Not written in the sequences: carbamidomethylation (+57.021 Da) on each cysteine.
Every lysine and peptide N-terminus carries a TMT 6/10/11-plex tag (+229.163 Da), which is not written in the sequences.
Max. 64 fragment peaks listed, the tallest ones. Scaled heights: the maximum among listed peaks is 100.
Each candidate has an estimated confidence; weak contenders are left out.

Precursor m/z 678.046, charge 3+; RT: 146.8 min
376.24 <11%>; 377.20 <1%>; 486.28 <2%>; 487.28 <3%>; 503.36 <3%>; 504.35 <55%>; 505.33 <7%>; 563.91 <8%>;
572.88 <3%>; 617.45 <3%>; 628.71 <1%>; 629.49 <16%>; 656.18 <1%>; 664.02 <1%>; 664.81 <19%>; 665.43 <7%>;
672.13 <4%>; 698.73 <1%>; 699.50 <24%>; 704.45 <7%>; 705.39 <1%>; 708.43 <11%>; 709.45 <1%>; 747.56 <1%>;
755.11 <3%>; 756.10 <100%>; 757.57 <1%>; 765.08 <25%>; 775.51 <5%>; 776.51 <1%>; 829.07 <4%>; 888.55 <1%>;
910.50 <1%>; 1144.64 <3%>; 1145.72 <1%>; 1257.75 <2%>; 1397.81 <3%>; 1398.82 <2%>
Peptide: AYFNGQSFIASIQK 99%
Mods: only the fixed ones
Share of listed intensity explained: 94%
Cleavages seen: 7 of 13
Protein match: Laminin subunit alpha-4 (LAMA4, Q16363)
Protein positions: 1237-1250
Neutral mass: 2031.116 Da
Order taken from the database: A1-Q6, S7-F8
Peak assignments: 756.10 [b12-H2O++], 504.35 [y2+], 765.08 [b12++], 699.50 [b11-H2O++], 664.81 [b10++], 629.49 [b9++], 376.24 [y1+], 708.43 [b11++ or b4-NH3+], 563.91 [b8-H2O++], 704.45 [y4+], 505.33 [y2+ isotope], 775.51 [y5+], 829.07 [b13++], 672.13 [precursor-H2O+++], 1144.64 [b8+], 617.45 [y3+], 487.28 [y2-NH3+], 1397.81 [b11-H2O+], 572.88 [b8++], 486.28 [y2-H2O+], 1398.82 [b11-H2O+ isotope], 1257.75 [b9+], 377.20 [y1+ isotope], 910.50 [b6+], 888.55 [y6+], 1145.72 [b8+ isotope], 705.39 [y4+ isotope], 776.51 [y5+ isotope]

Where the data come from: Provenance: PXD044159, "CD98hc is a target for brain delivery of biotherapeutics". Organism(s): Homo sapiens. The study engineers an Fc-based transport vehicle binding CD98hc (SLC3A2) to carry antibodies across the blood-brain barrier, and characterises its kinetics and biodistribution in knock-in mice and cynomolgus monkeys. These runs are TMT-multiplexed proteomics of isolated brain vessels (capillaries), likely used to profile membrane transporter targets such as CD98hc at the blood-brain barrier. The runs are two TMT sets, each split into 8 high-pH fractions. Proteins were subjected to digestion with trypsin. Fragmentation by CID; spectra measured on Orbitrap Fusion. Low-resolution MS/MS; allow 0.5 m/z on fragment masses.